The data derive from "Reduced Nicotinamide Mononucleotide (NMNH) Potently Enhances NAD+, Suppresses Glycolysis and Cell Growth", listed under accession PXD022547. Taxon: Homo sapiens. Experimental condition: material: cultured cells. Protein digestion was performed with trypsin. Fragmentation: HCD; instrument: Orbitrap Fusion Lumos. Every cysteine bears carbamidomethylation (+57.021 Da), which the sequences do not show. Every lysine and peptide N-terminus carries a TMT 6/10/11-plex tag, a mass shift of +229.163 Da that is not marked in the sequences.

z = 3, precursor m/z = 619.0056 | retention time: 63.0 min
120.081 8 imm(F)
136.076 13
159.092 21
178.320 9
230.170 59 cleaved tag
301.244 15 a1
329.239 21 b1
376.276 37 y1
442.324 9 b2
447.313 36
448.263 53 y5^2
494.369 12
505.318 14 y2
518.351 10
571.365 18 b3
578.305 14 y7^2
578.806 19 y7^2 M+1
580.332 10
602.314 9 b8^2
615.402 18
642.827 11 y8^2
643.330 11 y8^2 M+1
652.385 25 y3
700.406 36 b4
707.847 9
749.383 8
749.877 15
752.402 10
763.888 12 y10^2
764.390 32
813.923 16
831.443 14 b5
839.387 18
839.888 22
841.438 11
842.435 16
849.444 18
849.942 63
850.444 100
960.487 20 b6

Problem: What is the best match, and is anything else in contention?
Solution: {"VLEEMESRFEK": 0.99}

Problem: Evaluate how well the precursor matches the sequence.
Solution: Theory gives m/z 619.0060; the error is then -0.7 ppm.

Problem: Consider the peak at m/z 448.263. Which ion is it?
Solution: Ion y5^2 is the peak at m/z 448.263: the last 5 residues (SRFEK), charge 2+.

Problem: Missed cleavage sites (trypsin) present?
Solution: n = 1; after R8.